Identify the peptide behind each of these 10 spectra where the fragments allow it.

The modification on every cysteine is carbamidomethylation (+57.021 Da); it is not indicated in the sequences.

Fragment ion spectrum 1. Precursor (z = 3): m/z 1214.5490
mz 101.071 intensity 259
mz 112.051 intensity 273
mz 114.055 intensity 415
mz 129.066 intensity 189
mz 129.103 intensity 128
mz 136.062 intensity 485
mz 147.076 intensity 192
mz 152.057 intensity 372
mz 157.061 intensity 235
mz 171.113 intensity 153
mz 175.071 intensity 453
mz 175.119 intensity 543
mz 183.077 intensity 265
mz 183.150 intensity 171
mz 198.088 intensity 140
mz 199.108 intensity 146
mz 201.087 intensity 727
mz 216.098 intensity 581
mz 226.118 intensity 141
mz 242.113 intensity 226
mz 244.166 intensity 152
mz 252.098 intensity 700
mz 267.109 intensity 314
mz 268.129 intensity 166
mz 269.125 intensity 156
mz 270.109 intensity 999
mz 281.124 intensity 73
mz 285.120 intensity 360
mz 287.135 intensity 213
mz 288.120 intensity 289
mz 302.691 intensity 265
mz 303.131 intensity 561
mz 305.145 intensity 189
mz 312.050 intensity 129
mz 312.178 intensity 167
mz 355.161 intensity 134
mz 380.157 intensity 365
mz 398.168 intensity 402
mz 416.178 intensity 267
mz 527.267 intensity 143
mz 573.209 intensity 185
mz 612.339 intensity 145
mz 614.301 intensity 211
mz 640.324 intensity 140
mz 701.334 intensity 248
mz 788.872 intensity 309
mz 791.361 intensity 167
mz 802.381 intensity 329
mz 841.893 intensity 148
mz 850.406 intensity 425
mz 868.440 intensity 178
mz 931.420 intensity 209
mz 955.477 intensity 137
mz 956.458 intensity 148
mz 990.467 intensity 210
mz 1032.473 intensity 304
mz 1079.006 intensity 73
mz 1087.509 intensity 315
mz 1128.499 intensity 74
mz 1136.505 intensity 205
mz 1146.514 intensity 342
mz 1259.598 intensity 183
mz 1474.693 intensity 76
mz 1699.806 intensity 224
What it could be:
  [+42.0106]-ASSQPTSSGPILDSPPS[+79.9663]PNPQSQLNTETSSSQHR: almost certain, 99%
Bond coverage: 17 of 33; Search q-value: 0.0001; Protein: Sterol 3-beta-glucosyltransferase (apg-12, Q7S1I0); Organism: Neurospora crassa; Stretches of unproven order: P5-S14, P15-N19, P20-Q21, S22-Q23, S31-Q32
Explained peaks:
ion	m/z
y1	175.119
y2	312.178
y4	527.267
y5	614.301
y6	701.334
y7	802.381
y8	931.420
y9	1032.473
y10	1146.514
y11	1259.598
y13	1474.693
y15	1699.806
y15++	850.406
y20++	1136.505
b1	114.055
b2	201.087
b3	288.120
b4	416.178
y10-H2O	1128.499
y15-NH3++	841.893
y18-H3PO4++	990.467
y20-H3PO4++	1087.509
b2-H2O	183.077
b3-H2O	270.109
b4-H2O	398.168
int(SS-CO)	147.076
int(SS-H2O)	157.061
int(PT-CO)	171.113
int(SS)	175.071
int(SQ-H2O)	198.088
int(PT)	199.108
int(SQ)	216.098
int(QP)	226.118
int(SGP)	242.113
int(SSQ-H2O)	285.120
int(SSQ)	303.131
int(PPS[+79.9663]PN)	573.209
imm. Q	101.071

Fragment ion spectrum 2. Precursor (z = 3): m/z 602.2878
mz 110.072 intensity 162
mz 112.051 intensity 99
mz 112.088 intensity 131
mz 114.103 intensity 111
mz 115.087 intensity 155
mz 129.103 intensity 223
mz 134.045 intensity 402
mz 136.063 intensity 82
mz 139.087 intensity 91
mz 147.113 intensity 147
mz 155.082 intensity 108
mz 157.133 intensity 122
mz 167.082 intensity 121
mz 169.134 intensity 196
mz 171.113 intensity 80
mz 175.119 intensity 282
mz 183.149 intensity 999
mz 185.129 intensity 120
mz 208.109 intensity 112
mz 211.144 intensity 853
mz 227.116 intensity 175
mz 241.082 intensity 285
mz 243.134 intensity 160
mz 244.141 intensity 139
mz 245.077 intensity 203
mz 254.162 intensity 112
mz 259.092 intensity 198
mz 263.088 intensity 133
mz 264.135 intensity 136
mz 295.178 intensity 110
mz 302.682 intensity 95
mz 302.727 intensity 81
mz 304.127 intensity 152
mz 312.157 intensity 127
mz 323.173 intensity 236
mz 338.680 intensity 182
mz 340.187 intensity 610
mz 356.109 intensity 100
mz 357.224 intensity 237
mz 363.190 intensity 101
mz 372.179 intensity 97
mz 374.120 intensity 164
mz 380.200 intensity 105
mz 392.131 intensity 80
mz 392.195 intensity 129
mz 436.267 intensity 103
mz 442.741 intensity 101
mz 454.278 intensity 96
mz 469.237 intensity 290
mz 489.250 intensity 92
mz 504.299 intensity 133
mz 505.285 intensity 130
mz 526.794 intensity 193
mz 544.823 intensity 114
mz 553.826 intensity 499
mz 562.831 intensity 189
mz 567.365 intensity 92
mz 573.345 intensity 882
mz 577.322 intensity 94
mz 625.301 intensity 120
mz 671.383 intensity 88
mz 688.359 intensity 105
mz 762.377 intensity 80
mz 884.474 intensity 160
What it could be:
  SRPQS[+79.9663]SPTPVDPLSEK: more likely than not, 65%
  SRPQSS[+79.9663]PTPVDPLSEK: less likely, 15%
  SRPQSSPT[+79.9663]PVDPLSEK: less likely, 10%
These differ only in where the modification sits.
Protein: J domain-containing protein (NCU05199, V5IMV3); Organism: Neurospora crassa
Explained peaks (top candidate):
ion	m/z
y1	147.113
y3	363.190
y6	688.359
y8	884.474
y8++	442.741
b2	244.141
y1-H2O	129.103
b2-NH3	227.116
b6-H3PO4	625.301
imm. R-NH3	112.088

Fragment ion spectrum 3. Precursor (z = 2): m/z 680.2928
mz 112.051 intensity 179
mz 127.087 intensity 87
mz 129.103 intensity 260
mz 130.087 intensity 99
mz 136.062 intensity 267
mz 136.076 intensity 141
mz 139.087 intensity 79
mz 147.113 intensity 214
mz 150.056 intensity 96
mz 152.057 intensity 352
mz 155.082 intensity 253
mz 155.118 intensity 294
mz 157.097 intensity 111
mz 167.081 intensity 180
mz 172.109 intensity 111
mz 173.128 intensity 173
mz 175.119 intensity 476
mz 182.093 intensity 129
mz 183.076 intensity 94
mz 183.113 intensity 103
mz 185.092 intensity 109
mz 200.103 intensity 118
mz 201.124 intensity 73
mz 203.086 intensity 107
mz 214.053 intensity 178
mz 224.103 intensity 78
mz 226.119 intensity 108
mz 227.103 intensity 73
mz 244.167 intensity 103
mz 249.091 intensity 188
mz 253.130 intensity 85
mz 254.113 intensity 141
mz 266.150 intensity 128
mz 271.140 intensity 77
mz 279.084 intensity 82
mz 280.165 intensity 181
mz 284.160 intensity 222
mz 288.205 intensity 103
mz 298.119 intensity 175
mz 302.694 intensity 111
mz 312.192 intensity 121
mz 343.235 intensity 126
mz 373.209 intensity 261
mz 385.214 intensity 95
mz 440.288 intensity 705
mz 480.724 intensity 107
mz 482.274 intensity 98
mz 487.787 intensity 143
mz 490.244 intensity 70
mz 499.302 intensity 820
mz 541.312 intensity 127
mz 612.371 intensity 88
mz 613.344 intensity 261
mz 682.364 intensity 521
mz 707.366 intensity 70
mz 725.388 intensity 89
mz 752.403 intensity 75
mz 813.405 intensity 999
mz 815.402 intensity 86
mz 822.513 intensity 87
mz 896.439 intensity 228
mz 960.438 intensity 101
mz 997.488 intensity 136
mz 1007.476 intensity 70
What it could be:
  LSTM[+15.9949]MS[+79.9663]NPNLR: almost certain, 99%
Bond coverage: 5 of 10; Protein: Uncharacterized protein (NCU09370, V5IQW5); Organism: Neurospora crassa; Stretches of unproven order: L1-S2, T3-S6, P8-N9
Explained peaks:
ion	m/z
y1	175.119
y2	288.205
y4	499.302
y5	613.344
b2	201.124
y3-NH3	385.214
y4-NH3	482.274
y6-H3PO4	682.364
y7-H3PO4	813.405
y8-H3PO4	960.438
y8-H3PO4++	480.724
b2-H2O	183.113
b3-H2O	284.160
a2	173.128

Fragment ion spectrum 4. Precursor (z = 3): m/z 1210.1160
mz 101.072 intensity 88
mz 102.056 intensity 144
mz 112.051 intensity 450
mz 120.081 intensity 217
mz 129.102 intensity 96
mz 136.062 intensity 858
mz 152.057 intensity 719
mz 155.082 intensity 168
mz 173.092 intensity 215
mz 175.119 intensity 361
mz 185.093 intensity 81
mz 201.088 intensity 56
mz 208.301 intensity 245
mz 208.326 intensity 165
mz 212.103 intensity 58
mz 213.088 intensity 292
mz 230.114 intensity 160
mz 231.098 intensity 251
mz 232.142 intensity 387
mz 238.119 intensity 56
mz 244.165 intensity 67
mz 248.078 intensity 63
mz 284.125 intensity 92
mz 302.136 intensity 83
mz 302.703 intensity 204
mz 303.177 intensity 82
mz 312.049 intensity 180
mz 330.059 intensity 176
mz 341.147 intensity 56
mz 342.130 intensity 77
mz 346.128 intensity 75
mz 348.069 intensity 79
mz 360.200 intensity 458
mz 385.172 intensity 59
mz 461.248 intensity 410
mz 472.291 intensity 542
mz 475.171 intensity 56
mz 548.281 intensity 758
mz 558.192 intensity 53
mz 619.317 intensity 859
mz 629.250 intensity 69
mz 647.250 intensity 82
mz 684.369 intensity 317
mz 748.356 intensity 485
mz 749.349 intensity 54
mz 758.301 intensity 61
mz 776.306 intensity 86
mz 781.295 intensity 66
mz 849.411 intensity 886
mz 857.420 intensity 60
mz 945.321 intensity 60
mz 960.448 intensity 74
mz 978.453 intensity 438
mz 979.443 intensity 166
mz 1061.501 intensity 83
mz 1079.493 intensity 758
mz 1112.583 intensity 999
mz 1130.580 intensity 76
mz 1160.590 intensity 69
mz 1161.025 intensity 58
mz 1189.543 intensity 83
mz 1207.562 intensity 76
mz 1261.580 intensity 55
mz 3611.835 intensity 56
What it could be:
  ATETEDFQT[+79.9663]GAEEFSDDDS[+79.9663]DAQTETEASTGAGR: less likely, 35%
  ATETEDFQTGAEEFS[+79.9663]DDDS[+79.9663]DAQTETEASTGAGR: less likely, 30%
  ATETEDFQT[+79.9663]GAEEFS[+79.9663]DDDSDAQTETEASTGAGR: less likely, 20%
These differ only in where the modification sits.
Protein: AMI1 protein (eat-3, Q7SDY4); Organism: Neurospora crassa
Explained peaks (top candidate):
ion	m/z
y1	175.119
y2	232.142
y3	303.177
y4	360.200
y5	461.248
y6	548.281
y7	619.317
y8	748.356
y9	849.411
y10	978.453
y11	1079.493
y12	1207.562
b2	173.092
b3	302.136
b6	647.250
y10-H2O	960.448
y11-H2O	1061.501
y12-H2O	1189.543
y13-NH3	1261.580
b2-H2O	155.082
b3-H2O	284.125
b4-H2O	385.172
b6-H2O	629.250
b7-H2O	776.306
int(AE)	201.088
int(QT-H2O)	212.103
int(TE-H2O)	213.088
int(QT)	230.114
int(TE)	231.098
int(TED)	346.128
int(ETED)	475.171
imm. Q	101.072
imm. E	102.056
imm. F	120.081

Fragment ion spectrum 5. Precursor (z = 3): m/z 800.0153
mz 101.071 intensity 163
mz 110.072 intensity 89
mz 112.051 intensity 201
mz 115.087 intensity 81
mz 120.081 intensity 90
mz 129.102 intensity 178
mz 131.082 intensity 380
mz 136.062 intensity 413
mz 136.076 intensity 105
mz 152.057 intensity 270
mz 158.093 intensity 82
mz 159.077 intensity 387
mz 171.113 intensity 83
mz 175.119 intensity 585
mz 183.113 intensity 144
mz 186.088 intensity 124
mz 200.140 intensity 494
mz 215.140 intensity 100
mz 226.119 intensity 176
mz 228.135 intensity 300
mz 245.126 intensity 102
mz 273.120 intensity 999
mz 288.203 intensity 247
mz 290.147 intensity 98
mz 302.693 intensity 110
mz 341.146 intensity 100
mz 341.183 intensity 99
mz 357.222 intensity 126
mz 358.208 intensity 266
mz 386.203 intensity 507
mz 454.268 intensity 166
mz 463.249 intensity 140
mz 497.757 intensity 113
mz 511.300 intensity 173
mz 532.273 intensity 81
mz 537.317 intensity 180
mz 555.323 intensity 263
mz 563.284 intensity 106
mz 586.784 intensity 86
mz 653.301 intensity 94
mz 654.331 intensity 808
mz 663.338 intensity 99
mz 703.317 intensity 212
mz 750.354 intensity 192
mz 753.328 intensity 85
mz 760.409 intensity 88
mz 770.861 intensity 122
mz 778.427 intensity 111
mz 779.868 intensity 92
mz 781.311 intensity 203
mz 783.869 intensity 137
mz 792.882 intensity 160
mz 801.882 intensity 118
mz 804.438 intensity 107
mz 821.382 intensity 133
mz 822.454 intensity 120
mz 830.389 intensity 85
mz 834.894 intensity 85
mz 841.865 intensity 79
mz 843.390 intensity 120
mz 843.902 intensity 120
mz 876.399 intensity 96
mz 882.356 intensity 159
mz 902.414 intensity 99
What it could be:
  SANLITPQDSSHEPTS[+79.9663]PTS[+79.9663]LR: about even, 50%
  SANLITPQDSSHEPT[+79.9663]SPTS[+79.9663]LR: less likely, 15%
  SANLIT[+79.9663]PQDSSHEPTSPTS[+79.9663]LR: less likely, 5%
  SANLITPQDSSHEPTS[+79.9663]PT[+79.9663]SLR: less likely, 5%
These differ only in where the modification sits.
Explained peaks (top candidate):
ion	m/z
y1	175.119
y2	288.203
y5	653.301
b2	159.077
b3	273.120
b4	386.203
y1-NH3	158.093
y3-H3PO4	357.222
y5-H3PO4	555.323
a2	131.082
a3	245.126
a4	358.208
int(PQD)	341.146
imm. Q	101.071
imm. H	110.072

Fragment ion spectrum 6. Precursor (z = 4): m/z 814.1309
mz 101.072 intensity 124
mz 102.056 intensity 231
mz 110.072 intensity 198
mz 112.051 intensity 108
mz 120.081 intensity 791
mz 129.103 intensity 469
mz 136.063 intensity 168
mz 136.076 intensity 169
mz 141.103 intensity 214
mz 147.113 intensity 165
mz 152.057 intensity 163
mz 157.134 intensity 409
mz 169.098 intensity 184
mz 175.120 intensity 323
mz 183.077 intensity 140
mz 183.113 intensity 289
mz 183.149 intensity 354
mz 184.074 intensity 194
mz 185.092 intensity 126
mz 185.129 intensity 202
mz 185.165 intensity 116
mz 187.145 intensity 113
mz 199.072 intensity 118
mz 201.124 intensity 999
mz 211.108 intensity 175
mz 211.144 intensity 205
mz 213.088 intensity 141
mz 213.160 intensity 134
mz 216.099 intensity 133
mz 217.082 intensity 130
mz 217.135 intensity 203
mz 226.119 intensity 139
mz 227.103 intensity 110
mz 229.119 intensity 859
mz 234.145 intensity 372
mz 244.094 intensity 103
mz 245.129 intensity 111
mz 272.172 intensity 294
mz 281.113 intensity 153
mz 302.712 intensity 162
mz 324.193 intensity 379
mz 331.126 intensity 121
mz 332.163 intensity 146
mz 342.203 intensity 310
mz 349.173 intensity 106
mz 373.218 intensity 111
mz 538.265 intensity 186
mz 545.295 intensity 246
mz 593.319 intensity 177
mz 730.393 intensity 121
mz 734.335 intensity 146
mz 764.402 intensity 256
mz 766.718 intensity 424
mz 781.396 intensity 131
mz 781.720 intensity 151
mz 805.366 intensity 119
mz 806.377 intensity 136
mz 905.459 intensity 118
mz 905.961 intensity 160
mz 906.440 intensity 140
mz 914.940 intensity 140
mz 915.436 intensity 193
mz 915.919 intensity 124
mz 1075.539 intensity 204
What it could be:
  QTTSTSDENAKLDS[+79.9663]PEIPIAPQQEPHSPR: less likely, 25%
  QTTS[+79.9663]TSDENAKLDSPEIPIAPQQEPHSPR: less likely, 10%
  QTTSTS[+79.9663]DENAKLDSPEIPIAPQQEPHSPR: less likely, 10%
  QTTST[+79.9663]SDENAKLDSPEIPIAPQQEPHSPR: less likely, 5%
These differ only in where the modification sits.
Explained peaks (top candidate):
ion	m/z
y1	175.120
y2	272.172
y5	593.319
y9	1075.539
y9++	538.265
b2-NH3	213.088
a1	101.072
imm. E	102.056
imm. H	110.072

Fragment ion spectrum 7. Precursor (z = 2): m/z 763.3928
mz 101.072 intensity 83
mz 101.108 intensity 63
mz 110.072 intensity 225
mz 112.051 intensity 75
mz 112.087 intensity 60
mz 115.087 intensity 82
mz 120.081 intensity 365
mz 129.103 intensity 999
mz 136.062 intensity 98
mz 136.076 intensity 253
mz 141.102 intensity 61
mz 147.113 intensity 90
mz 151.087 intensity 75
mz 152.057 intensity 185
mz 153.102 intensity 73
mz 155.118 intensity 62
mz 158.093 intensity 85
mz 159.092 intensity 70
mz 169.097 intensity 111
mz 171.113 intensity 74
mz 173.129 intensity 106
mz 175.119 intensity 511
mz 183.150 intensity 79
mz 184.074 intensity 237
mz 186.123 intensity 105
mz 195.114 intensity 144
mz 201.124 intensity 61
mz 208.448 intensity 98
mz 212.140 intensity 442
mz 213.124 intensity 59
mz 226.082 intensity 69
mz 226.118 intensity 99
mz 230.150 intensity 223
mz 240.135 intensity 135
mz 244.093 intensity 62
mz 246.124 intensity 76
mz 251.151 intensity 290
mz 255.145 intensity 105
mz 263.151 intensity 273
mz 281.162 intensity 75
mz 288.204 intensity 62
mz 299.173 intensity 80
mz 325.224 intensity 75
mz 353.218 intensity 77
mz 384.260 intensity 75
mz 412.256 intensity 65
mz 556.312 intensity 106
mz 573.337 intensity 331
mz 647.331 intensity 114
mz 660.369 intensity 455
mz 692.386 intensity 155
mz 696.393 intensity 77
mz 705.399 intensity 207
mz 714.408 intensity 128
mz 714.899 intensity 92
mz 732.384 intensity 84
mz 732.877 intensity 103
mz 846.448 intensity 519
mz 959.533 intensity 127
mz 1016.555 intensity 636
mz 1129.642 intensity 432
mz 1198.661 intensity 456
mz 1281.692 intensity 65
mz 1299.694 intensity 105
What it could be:
  KTS[+79.9663]IGLWSPTSLR: almost certain, 99%
Bond coverage: 9 of 12; Protein: Phosphoglycerate mutase (NCU07258, Q7S957); Organism: Neurospora crassa; Stretches of unproven order: K1-T2, P9-S11
Explained peaks:
ion	m/z
y1	175.119
y2	288.204
y5	573.337
y6	660.369
y7	846.448
y8	959.533
y9	1016.555
y10	1129.642
b2	230.150
y1-NH3	158.093
y5-NH3	556.312
y11-H3PO4	1198.661
b2-H2O	212.140
b2-NH3	213.124
b3-H3PO4	299.173
b4-H3PO4	412.256
a1	101.108
parent-H3PO4++	714.408
int(IG)	171.113
int(SL-CO)	173.129
int(SL)	201.124
imm. R-NH3	112.087
imm. W	159.092

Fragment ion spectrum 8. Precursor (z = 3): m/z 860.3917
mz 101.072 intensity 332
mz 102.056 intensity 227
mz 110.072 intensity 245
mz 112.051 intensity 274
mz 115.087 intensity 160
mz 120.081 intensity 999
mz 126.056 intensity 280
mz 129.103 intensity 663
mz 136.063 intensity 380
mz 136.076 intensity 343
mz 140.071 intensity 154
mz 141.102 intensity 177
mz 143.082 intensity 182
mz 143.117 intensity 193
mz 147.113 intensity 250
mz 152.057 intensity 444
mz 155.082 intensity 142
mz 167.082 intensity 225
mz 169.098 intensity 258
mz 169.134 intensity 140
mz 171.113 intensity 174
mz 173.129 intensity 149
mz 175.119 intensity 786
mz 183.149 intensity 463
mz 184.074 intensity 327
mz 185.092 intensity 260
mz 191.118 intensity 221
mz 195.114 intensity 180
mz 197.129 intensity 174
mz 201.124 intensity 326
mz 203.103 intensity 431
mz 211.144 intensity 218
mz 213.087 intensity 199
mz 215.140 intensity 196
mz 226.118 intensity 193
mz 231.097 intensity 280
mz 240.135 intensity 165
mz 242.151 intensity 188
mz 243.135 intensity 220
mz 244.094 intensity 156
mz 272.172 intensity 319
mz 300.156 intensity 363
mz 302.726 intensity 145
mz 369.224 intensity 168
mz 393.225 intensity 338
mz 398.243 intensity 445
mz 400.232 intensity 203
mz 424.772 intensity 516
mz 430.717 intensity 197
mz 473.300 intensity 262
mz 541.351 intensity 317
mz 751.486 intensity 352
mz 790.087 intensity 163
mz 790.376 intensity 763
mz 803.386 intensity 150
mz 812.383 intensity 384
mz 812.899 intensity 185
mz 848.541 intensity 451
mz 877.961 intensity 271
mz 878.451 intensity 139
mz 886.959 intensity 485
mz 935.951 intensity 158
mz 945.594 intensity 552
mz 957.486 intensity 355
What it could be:
  AFQDEALSDDLS[+79.9663]DM[+15.9949]PPPLPGLVR: about even, 40%
  AFQDEALS[+79.9663]DDLSDM[+15.9949]PPPLPGLVR: less likely, 20%
These differ only in where the modification sits.
Explained peaks (top candidate):
ion	m/z
y1	175.119
y5	541.351
y7	751.486
y8	848.541
y8++	424.772
y9	945.594
y9++	473.300
a2	191.118
imm. Q	101.072
imm. E	102.056
imm. F	120.081

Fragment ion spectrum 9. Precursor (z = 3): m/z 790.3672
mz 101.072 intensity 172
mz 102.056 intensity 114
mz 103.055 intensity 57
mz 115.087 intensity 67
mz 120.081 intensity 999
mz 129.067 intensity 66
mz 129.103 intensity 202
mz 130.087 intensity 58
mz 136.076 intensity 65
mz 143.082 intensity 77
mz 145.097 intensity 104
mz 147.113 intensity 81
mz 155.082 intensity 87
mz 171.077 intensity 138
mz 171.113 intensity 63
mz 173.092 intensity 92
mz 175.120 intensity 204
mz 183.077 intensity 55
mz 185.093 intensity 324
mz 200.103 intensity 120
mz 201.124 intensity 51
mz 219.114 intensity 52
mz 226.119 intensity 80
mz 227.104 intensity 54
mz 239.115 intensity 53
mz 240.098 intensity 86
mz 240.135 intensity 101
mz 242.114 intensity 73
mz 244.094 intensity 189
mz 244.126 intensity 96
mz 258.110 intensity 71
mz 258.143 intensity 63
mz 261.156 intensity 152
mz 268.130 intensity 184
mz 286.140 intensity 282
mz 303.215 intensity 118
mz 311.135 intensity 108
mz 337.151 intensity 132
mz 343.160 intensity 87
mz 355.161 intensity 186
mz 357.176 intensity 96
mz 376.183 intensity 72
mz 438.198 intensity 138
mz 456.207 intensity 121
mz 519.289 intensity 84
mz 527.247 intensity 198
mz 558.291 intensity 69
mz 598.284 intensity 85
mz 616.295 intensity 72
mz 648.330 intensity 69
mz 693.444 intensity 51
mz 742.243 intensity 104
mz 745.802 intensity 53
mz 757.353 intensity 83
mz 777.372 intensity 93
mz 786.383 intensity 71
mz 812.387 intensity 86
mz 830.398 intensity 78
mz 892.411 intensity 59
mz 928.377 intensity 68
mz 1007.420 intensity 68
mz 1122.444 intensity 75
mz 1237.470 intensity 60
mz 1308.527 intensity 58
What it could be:
  [+42.0106]-AATSTAAVDQLAADLGNTS[+79.9663]LDNK: highly likely, 85%
  [+42.0106]-AATSTAAVDQLAADLGNT[+79.9663]SLDNK: less likely, 5%
These differ only in where the modification sits.
Bond coverage: 8 of 22; Protein: Polyadenylate-binding protein, cytoplasmic and nuclear (pabp-1, Q7S6N6); Organism: Neurospora crassa; Stretches of unproven order: A1-A2, S4-A7, V8-D9, Q10-L15, G16-L20
Explained peaks (top candidate):
ion	m/z
y1	147.113
y2	261.156
y3	376.183
y8	928.377
b2	185.093
b3	286.140
b7	616.295
b9	830.398
y1-H2O	129.103
y1-NH3	130.087
y5-H3PO4	558.291
b3-H2O	268.130
b4-H2O	355.161
b5-H2O	456.207
b6-H2O	527.247
b7-H2O	598.284
b9-H2O	812.387
a3	258.143
int(AAD)	258.110
int(VDQ)	343.160
int(DQL)	357.176
imm. Q	101.072

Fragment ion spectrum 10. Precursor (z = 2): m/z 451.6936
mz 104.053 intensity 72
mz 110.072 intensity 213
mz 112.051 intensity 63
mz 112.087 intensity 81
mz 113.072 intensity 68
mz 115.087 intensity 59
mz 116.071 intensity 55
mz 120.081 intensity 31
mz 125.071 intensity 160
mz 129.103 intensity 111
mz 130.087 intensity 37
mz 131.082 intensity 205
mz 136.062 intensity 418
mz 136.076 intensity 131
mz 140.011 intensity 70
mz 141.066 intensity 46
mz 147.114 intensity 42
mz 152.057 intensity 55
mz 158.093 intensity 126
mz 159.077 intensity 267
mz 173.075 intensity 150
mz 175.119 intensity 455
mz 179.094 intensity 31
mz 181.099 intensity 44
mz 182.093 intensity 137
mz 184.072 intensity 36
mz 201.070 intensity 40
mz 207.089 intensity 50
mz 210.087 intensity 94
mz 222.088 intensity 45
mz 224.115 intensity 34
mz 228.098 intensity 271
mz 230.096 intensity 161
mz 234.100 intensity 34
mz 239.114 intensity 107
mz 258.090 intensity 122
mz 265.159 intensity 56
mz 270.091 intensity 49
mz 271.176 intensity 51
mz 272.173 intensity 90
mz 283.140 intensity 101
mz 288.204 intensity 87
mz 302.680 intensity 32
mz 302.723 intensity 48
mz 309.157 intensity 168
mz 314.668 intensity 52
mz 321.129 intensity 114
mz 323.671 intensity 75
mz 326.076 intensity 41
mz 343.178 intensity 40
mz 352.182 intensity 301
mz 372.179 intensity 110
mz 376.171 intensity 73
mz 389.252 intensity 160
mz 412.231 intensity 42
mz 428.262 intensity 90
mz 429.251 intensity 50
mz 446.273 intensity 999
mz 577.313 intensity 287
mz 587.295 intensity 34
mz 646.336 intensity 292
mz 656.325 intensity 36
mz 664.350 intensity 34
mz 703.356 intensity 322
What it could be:
  TGS[+79.9663]MGTLR: almost certain, 99%
Bond coverage: 6 of 7; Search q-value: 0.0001; Protein: Multidrug resistance-associated protein 1 (NCU09012, Q7S0S1); Organism: Neurospora crassa; Stretches of unproven order: T1-G2
Explained peaks:
ion	m/z
y1	175.119
y2	288.204
y3	389.252
y4	446.273
y5	577.313
b2	159.077
b3	326.076
y1-NH3	158.093
y2-NH3	271.176
y4-H2O	428.262
y4-NH3	429.251
y6-H3PO4	646.336
y6-H3PO4++	323.671
y7-H3PO4	703.356
y7-H3PO4++	352.182
b2-H2O	141.066
b3-H3PO4	228.098
a2	131.082
imm. M	104.053
imm. R-NH3	112.087

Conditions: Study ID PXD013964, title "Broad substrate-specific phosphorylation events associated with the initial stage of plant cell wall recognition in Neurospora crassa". Species sampled: Neurospora crassa. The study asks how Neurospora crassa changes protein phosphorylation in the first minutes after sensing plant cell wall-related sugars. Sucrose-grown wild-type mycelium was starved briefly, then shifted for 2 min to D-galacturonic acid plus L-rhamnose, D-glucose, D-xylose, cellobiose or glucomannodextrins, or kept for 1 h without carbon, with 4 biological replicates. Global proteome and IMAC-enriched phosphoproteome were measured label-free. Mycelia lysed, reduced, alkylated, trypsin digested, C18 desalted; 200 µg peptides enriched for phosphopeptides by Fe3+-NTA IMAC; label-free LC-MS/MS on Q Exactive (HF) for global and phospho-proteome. Proteins were cut into peptides with trypsin.